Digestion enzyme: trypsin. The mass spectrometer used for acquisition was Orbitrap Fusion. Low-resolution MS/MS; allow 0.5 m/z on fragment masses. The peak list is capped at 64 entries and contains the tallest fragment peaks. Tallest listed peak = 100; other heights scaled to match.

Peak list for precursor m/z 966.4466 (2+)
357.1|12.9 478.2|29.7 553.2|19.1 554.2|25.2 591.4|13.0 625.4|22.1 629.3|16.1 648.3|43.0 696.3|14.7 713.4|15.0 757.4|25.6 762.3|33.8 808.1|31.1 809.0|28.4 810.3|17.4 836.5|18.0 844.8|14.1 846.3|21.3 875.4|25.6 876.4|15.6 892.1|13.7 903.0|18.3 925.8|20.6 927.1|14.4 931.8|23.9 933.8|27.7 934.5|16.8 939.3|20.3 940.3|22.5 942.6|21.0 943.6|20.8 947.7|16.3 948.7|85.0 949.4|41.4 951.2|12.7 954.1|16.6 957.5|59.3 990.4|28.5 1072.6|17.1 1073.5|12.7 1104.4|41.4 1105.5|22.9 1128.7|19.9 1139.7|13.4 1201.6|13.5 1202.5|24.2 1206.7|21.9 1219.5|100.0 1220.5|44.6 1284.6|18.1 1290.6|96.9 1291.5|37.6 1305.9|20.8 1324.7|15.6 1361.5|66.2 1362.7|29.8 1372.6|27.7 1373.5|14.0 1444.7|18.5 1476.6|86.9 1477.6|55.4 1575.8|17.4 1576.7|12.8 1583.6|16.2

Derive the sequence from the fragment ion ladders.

Since the precursor at m/z 966.4466 has charge 2+, its neutral mass is 1930.879 Da.

y ions in order from the C-terminus, measured from water plus a proton (19.018):
y? 478.2: +459.2 = a gap, left open
y? 591.4: +113.2 = L/I
y? 648.3: +56.9 = G
y? 762.3: +114.0 = N
y? 875.4: +113.1 = L/I
y? 990.4: +115.0 = D
y? 1104.4: +114.0 = N
y? 1219.5: +115.1 = D
y? 1290.6: +71.1 = A
y? 1361.5: +70.9 = A
y? 1476.6: +115.1 = D
y? 1575.8: +99.2 = V
The last y ion falls 356.1 short of MH+, which corresponds to a gap, left open

Beginning at a proton (1.007), read the b ions from the N-terminus:
b? 357.1: +356.1 = a gap, left open
b? 713.4: +356.3 = a gap, left open
b? 1284.6: +571.2 = a gap, left open
b? 1583.6: +299.0 = a gap that may be L/I + W (this step gives no order)
The gap from the last b ion to the whole peptide (MH+, less water) is 330.3, which corresponds to a gap, left open

Between the cleavages of b 1583.6 and y 478.2, by the precursor mass: 128.9 = E

Together the steps give [gap 356.1]VDAADNDLNGLE[gap 330.3], with each open stretch written as its mass. L stands for leucine or isoleucine, which have the same mass.

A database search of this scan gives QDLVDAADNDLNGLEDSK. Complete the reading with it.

The gap of 356.1 is QDL, calculated 356.170.
The gap of 330.3 is DSK, calculated 330.154.
Its calculated mass is 1930.876 Da, and the precursor gives 1930.879.

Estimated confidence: 0.99
Peaks accounted for:
478.2 y4
591.4 y5
648.3 y6
762.3 y7
875.4 y8
990.4 y9
1104.4 y10
1219.5 y11
1290.6 y12
1361.5 y13
1476.6 y14
1575.8 y15
844.8 y16²⁺
357.1 b3
713.4 b7
1284.6 b12
1583.6 b15
1202.5 y11-NH3
553.2 b5-H2O
554.2 b5-NH3
625.4 b6-NH3
696.3 b7-NH3
810.3 b8-H2O
957.5 precursor-H2O²⁺
876.4 y8 13C
1105.5 y10 13C
1220.5 y11 13C
1291.5 y12 13C
1362.7 y13 13C
1477.6 y14 13C
1576.7 y15 13C